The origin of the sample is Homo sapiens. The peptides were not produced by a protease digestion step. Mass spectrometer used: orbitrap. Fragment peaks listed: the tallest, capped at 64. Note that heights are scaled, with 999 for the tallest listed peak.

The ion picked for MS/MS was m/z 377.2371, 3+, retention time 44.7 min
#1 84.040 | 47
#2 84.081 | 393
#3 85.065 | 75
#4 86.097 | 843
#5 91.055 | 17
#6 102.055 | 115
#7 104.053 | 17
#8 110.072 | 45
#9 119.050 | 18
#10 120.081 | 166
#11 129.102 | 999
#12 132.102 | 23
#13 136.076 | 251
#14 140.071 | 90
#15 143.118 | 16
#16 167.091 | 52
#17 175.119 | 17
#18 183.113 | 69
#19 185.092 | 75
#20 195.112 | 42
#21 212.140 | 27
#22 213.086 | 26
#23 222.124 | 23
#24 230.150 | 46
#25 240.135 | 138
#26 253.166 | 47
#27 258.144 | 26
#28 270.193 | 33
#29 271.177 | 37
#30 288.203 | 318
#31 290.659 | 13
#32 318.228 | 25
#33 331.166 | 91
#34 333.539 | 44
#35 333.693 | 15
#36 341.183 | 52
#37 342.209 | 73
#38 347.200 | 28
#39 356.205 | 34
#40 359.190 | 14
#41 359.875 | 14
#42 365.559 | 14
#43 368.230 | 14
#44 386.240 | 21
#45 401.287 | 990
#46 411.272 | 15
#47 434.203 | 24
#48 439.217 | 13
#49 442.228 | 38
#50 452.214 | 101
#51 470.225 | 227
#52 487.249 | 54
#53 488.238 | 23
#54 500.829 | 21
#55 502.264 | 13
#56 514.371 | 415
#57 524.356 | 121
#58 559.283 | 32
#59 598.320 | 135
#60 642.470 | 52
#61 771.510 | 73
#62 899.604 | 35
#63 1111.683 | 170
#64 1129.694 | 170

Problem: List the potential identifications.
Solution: ETKEKILRL
Probability: 0.99

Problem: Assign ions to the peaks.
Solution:
immonium K-NH3	84.081
immonium L/I	86.097
a1	102.055
y1	132.102
TK-H2O internal	212.140
b2-H2O	213.086
TK internal	230.150
KE-H2O internal	240.135
KE internal	258.144
y2-H2O	270.193
y2-NH3	271.177
y2	288.203
b3-H2O	341.183
b6-H2O(2+)	356.205
b3	359.190
KEK-H2O internal	368.230
KEK internal	386.240
y3	401.287
b4-H2O	470.225
b4	488.238
y8(2+)	500.829
y4	514.371
b5-H2O	598.320
y5	642.470
y6	771.510
y7	899.604
parent	1129.694

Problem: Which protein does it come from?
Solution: Ubiquitin carboxyl-terminal hydrolase 51 (USP51, Q70EK9), residues 303 to 311.

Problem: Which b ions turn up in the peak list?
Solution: b3 and b4.